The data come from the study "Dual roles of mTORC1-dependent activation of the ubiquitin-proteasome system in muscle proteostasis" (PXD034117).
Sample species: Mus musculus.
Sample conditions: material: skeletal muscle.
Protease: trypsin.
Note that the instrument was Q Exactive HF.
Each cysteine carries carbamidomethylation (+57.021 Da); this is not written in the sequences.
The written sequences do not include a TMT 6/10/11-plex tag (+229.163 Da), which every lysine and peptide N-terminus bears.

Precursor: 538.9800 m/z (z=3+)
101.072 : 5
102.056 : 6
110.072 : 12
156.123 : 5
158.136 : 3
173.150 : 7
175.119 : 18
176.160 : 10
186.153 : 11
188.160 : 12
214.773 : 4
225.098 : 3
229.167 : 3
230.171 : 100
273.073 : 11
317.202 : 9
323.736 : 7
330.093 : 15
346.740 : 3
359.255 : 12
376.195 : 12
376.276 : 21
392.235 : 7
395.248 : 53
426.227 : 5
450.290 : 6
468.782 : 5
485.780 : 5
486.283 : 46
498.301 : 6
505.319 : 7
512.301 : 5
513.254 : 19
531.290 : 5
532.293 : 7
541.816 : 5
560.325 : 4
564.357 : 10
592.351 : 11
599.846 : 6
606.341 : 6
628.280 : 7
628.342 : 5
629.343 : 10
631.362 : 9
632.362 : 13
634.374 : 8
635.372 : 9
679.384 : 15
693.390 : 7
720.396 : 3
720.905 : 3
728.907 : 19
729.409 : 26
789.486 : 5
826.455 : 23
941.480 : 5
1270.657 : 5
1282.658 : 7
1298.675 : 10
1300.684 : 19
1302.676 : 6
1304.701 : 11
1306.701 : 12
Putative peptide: SKDFSSEK
Posterior probability: 90%
Modifications: only the fixed ones
Elemental formula: C63[13C]12H122N13[15N]3O22
Calculated mass: 1613.9233 Da
Mass error: -3.2 ppm
Source protein: Monocarboxylate transporter 1 (Slc16a1, P53986)
Residues whose order the peaks leave open: none
Ion assignments: 376.276 -> y1, 505.319 -> y2, 592.351 -> y3, 679.384 -> y4, 826.455 -> y5, 941.480 -> y6, 317.202 -> b1, 789.486 -> b3, 395.248 -> b3++, 468.782 -> b4++, 512.301 -> b5++, 102.056 -> immonium E, 230.171 -> intact tag